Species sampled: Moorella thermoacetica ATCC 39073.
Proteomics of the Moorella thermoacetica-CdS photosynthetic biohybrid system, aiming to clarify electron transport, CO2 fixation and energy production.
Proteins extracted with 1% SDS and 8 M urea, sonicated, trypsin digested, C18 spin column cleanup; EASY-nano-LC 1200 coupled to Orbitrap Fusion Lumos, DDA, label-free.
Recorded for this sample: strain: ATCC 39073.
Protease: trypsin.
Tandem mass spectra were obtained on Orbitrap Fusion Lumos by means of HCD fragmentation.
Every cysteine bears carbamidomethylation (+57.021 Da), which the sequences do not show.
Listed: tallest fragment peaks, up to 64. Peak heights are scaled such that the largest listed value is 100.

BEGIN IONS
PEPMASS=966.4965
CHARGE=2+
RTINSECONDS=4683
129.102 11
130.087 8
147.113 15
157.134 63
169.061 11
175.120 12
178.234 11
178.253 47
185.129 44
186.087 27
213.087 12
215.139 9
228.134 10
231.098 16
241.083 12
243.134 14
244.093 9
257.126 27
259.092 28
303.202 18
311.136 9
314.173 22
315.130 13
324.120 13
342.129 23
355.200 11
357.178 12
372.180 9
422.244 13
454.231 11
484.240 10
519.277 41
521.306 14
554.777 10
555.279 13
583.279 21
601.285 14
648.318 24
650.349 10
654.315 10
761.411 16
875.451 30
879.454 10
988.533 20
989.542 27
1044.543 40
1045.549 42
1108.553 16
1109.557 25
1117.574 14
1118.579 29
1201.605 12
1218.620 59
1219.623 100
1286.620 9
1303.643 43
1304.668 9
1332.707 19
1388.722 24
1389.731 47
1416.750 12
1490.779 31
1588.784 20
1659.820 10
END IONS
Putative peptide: ALEETGITELNLESEGVK
Assignment confidence: confident
Mods: none; Formula: C82H138N20O33; Calculated monoisotopic mass: 1930.9735 Da; Explained intensity: 35%; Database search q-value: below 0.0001; Stretches of unproven order: A1-L2, E4-T5, S14-E15, G16-V17
Matched peaks: 147.113 (y1) | 303.202 (y3) | 519.277 (y5) | 648.318 (y6) | 761.411 (y7) | 875.451 (y8) | 988.533 (y9) | 1117.574 (y10) | 1218.620 (y11) | 1388.722 (y13) | 185.129 (b2) | 314.173 (b3) | 601.285 (b6) | 129.102 (y1-H2O) | 130.087 (y1-NH3) | 1201.605 (y11-NH3) | 583.279 (b6-H2O) | 157.134 (a2) | 357.178 (internal-ELN) | 372.180 (internal-LEE)